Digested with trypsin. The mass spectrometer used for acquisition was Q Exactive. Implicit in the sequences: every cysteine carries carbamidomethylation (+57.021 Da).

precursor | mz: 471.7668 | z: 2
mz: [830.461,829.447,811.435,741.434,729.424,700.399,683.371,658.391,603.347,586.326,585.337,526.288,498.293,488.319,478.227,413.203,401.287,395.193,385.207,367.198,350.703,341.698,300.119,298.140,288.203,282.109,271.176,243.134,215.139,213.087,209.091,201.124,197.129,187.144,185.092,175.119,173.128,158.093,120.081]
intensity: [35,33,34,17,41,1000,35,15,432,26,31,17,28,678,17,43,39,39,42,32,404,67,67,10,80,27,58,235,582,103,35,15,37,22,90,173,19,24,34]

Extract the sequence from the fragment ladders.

At charge 2+, a precursor m/z of 471.7668 gives a neutral mass of 941.519 Da.

y-ion series, C-terminus onward, starting at 19.018 (water plus a proton):
y1 175.119: +156.101 = R
y2 288.203: +113.084 = L/I
y3 401.287: +113.084 = L/I
y4 488.319: +87.032 = S
y5 603.347: +115.028 = D
y6 700.399: +97.052 = P
y7 829.447: +129.048 = E
What is left from the last y ion to MH+: 113.08 = L/I

The spectrum is assigned to LEPDSILR, calculated mass 941.518 Da. Telling L from I takes more than these masses.

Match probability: 99%
Peak labels: 158.093 y1-NH3, 173.128 int. SI-CO, 175.119 y1, 185.092 int. PD-CO, 201.124 int. SI, 213.087 int. PD, 215.139 a2, 243.134 b2, 271.176 y2-NH3, 282.109 int. PDS-H2O, 288.203 y2, 300.119 int. PDS, 341.698 y6-H2O++, 350.703 y6++, 401.287 y3, 413.203 int. PDSI, 488.319 y4, 526.288 int. PDSIL, 585.337 y5-H2O, 586.326 y5-NH3, 603.347 y5, 683.371 y6-NH3, 700.399 y6, 811.435 y7-H2O, 829.447 y7, 830.461 y7 13C